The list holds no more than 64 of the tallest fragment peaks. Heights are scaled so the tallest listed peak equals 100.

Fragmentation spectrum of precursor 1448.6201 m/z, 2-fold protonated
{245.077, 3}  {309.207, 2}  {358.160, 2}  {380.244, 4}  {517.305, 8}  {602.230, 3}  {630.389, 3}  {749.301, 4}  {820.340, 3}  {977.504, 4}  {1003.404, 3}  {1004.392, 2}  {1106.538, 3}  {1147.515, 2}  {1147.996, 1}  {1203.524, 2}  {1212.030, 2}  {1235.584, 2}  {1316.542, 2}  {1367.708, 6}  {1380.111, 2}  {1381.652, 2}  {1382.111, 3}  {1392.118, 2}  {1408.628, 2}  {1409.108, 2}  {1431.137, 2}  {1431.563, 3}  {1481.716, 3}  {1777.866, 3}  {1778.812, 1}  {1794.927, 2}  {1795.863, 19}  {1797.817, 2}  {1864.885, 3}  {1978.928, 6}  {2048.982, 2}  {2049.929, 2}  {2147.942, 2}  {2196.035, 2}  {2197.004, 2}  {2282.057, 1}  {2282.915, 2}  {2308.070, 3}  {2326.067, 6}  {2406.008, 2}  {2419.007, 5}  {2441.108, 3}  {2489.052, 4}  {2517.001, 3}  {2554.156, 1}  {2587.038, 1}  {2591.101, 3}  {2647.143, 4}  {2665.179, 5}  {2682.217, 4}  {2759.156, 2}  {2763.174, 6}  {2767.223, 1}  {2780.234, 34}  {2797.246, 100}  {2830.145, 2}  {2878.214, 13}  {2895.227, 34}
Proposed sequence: DEIDEFANSPSEDK(lac)EESM(ox)EIHATGK (20%); alternatively DEIDEFANSPSEDKEESM(ox)EIHATGK(lac) (10%)
Neutral mass: 2895.226 Da
Peak annotations, assuming the first: 2763.174 = y24-H2O | 749.301 = b6 | 820.340 = b7 | 1382.111 = y24-H2O++ | 1003.404 = b9-H2O | 1431.563 = b13-H2O | 245.077 = b2 | 602.230 = b5 | 2147.942 = y19 | 1316.542 = b12-H2O | 1203.524 = y21-H2O++ | 1004.392 = b9-NH3 | 358.160 = b3

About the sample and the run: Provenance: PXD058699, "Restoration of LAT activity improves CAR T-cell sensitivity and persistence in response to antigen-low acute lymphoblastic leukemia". The sample originates from Homo sapiens. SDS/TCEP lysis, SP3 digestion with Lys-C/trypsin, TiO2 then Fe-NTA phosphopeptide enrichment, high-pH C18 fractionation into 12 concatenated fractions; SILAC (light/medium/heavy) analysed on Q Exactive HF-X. Peptides were produced with trypsin as the protease. The instrument used was Q Exactive HF-X. These are deconvoluted peaks, so an ion of higher charge, the precursor included, can appear at its 1+ m/z.